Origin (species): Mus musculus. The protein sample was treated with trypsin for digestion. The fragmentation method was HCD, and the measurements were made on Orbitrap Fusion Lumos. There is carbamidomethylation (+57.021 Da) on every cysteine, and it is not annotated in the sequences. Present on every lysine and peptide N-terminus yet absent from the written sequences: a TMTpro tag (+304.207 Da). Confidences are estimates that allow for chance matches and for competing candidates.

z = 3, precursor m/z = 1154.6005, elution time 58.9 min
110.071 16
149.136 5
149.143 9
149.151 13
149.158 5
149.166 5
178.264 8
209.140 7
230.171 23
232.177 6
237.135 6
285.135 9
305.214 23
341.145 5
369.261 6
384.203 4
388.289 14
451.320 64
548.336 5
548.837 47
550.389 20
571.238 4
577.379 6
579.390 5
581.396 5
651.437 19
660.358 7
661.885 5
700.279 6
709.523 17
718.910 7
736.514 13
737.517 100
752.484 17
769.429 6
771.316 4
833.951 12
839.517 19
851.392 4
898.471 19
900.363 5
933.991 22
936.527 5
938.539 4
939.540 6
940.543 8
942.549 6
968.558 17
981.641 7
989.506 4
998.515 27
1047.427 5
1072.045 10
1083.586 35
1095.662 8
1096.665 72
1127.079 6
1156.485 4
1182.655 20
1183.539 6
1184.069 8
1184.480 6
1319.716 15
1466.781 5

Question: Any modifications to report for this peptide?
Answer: No reportable modification.

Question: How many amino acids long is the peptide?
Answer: Number of residues: 22.

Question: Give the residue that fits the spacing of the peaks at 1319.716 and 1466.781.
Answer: That is a gap of 147.065, so it matches phenylalanine (F) (residue mass 147.068).

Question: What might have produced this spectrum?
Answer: KPFDPENTEEAEFHVDESTTVK (0.99)

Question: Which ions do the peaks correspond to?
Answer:
110.071,imm(H)
209.140,HV-28 internal
237.135,HV internal
285.135,FH internal
305.214,whole tag
341.145,PEN internal
369.261,b(1)^2
384.203,FHV internal
451.320,y(1)
548.837,b(4)^2
550.389,y(2)
571.238,PENTE internal
651.437,y(3)
660.358,y(9)^2
661.885,b(6)^2
700.279,PENTEE internal
709.523,a(1)
718.910,b(7)^2
737.517,b(1)
752.484,y(4)
769.429,b(8)^2
833.951,b(9)^2
839.517,y(5)
898.471,b(10)^2
933.991,b(11)^2
968.558,y(6)
981.641,b(3)
989.506,b(12)-18^2
998.515,b(12)^2
1072.045,b(13)^2
1083.586,y(7)
1096.665,b(4)
1182.655,y(8)
1319.716,y(9)
1466.781,y(10)